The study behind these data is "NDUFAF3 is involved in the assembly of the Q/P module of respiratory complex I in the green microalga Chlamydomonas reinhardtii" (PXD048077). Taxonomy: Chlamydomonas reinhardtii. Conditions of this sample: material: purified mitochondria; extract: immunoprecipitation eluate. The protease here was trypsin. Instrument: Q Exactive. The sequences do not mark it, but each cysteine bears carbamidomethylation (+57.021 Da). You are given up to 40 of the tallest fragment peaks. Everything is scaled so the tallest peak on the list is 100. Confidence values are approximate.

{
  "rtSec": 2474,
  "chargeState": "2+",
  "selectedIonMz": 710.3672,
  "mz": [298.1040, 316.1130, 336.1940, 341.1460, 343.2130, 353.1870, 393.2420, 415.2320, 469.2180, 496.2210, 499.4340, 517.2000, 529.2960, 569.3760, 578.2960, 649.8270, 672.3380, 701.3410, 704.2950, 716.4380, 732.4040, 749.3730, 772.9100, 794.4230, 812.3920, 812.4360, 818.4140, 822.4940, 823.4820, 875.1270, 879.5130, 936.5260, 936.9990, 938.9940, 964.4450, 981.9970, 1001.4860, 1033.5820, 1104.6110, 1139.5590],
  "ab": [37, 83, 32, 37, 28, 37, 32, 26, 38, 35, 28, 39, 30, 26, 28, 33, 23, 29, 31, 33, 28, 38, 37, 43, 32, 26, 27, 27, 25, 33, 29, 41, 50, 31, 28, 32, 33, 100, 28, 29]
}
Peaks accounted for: 343.2130 is y3, 569.3760 is y5, 716.4380 is y6, 879.5130 is y7, 936.5260 is y8, 1033.5820 is y9, 1104.6110 is y10, 316.1130 is b3, 704.2950 is b7, 964.4450 is b9, 298.1040 is b3-H2O, 578.2960 is PGYFI internal
Assignment: DAEAPGYFIIPAR
Chance of being right: 0.99
Molecular formula: C66H98N16O19 | Error: +0.3 ppm | Order not shown by the fragments: D1-E3, P11-R13